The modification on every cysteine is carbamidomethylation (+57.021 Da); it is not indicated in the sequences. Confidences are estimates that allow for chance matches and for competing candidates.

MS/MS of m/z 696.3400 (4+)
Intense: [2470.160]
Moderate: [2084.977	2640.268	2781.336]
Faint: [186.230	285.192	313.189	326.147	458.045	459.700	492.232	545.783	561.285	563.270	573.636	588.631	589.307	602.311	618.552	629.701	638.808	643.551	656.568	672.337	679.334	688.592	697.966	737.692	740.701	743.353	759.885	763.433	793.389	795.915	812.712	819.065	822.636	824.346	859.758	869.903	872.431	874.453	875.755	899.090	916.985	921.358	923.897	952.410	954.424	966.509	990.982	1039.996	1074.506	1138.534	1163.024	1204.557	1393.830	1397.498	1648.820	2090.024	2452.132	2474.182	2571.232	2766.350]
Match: AAAVPVEFK[+86.0368]EHHLSEVQNM[+15.9949]ASEEK - unlikely
Precursor neutral mass: 2781.331 Da
Identified fragments: 492.23 (y4+); 563.27 (y5+); 824.35 (y7+); 952.41 (y8+); 2470.16 (y20+); 2640.27 (y22+); 313.19 (b4+); 740.70 (b19+++); 793.39 (b21+++); 2452.13 (y20-H2O+); 285.19 (a4+)

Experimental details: The sample originates from Mus musculus. The sample: material: kidney. Digested with trypsin. The measurements were made on timsTOF Pro. Fragments with a clear isotope pattern were recalculated as singly charged ions.